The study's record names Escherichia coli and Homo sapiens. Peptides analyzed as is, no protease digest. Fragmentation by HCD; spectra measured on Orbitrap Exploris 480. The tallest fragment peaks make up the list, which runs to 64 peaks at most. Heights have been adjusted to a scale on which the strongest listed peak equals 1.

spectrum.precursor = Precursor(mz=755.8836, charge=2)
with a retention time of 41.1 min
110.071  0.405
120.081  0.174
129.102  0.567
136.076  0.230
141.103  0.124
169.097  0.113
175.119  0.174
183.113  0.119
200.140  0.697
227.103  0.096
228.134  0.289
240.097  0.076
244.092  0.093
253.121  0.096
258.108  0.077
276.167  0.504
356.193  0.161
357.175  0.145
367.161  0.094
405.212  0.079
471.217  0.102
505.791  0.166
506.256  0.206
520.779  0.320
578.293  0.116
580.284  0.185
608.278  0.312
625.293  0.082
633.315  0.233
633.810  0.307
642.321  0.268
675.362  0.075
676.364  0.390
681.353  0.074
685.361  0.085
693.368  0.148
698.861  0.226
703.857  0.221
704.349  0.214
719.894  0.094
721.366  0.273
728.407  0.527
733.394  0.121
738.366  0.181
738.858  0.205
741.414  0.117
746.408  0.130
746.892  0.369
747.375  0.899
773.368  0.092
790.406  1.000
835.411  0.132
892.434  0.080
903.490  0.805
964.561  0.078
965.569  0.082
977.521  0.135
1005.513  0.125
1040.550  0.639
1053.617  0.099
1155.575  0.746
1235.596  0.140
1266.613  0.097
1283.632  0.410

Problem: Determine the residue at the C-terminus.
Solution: That is arginine (R).

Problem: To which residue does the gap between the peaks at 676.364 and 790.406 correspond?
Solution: The gap amounts to 114.042; the matching residue is asparagine (N) at residue mass 114.043.

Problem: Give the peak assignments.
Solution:
immonium H: 110.071
y1: 175.119
a2: 200.140
b2: 228.134
int. QD: 244.092
y2: 276.167
b3: 356.193
int. LQD: 357.175
y3: 405.212
b4: 471.217
y4: 506.256
y9(2+): 520.779
y10(2+): 578.293
a5: 580.284
b5: 608.278
y11-H2O(2+): 633.315
y11-NH3(2+): 633.810
y11(2+): 642.321
y6: 676.364
a6: 693.368
y12(2+): 698.861
b6: 721.366
precursor-NH3(2+): 747.375
y7: 790.406
b7: 835.411
b8: 892.434
y8: 903.490
a9: 977.521
b9: 1005.513
y9: 1040.550
y10: 1155.575
b11: 1235.596
y11-NH3: 1266.613
y11: 1283.632

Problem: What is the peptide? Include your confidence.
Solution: NLQDHLNGLTETR [very strong, 99%]

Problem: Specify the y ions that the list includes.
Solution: y1, y2, y3, y4, y6, y7, y8, y9, y10, y11 and y12.